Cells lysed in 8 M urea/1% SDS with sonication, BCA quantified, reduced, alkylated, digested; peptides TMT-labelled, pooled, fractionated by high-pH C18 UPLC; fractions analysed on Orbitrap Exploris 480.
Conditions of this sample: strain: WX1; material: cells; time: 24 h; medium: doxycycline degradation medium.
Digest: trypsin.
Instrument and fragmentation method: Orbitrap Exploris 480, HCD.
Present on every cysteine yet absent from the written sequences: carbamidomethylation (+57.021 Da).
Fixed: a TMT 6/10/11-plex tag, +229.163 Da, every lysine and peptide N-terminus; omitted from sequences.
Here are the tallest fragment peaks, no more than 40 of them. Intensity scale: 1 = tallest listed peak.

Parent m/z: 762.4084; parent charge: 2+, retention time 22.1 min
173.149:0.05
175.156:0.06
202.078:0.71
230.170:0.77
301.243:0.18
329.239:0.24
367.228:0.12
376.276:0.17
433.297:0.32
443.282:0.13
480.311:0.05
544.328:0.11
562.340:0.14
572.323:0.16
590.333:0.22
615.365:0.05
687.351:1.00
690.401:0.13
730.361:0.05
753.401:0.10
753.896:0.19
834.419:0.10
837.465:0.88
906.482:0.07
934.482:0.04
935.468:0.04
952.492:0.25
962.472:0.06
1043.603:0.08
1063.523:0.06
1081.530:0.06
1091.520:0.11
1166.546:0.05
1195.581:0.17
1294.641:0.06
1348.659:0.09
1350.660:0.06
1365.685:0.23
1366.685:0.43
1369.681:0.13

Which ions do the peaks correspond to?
{"376.276": "y1", "433.297": "y2", "562.340": "y3", "690.401": "y4", "837.465": "y5", "952.492": "y6", "1081.530": "y7", "1195.581": "y8", "329.239": "b1", "443.282": "b2", "572.323": "b3", "687.351": "b4", "834.419": "b5", "962.472": "b6", "1091.520": "b7", "934.482": "y6-H2O", "935.468": "y6-NH3", "1063.523": "y7-H2O", "301.243": "a1", "544.328": "a3", "753.401": "prec-H2O^2", "753.896": "prec-NH3^2", "230.170": "cleaved tag"}

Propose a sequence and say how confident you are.
VNEN[Deamidated]FQEGK
ID confidence: 0.99

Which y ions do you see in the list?
y1, y2, y3, y4, y5, y6, y7 and y8.

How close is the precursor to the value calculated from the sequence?
The calculated m/z comes out at 762.4089, for an error of -0.7 ppm.